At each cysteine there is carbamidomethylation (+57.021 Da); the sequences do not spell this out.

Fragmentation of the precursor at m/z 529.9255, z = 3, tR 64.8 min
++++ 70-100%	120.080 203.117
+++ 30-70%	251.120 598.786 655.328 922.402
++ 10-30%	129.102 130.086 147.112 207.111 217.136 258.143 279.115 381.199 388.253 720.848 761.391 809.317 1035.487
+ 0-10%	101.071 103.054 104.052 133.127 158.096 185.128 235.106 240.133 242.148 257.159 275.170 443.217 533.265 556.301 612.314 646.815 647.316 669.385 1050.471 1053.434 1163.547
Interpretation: FMIMDRFGSDLQK - very high
Chemical formula: C70H110N18O20S2
Share of listed intensity explained: 58%
Protein: Serine/threonine-protein kinase VRK1 (VRK1, Q99986)
Protein's organism: Homo sapiens
Marked peaks:
147.11: y1
275.17: y2
388.25: y3
533.27: y9^2+
598.79: y10^2+
655.33: y11^2+
720.85: y12^2+
279.12: b2
129.10: y1-18
130.09: y1-17
257.16: y2-18
258.14: y2-17
646.82: y11-17^2+
251.12: a2
242.15: int LQ
101.07: imm(Q)
104.05: imm(M)
120.08: imm(F)
647.32: y11-17^2+ isotope

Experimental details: Species sampled: Homo sapiens. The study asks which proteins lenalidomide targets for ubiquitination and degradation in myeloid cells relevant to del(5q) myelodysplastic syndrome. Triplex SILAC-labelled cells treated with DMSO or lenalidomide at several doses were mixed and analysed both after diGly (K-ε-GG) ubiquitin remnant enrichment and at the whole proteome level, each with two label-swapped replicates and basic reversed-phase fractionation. Experimental condition: extract: whole proteome; method: triplex SILAC (light/medium/heavy), basic reversed-phase fractionation, Q Exactive; silac mix: light lenalidomide 1 uM, medium lenalidomide 10 uM, heavy DMSO; fraction: 21. Cleaved with trypsin. The experiment used HCD for fragmentation.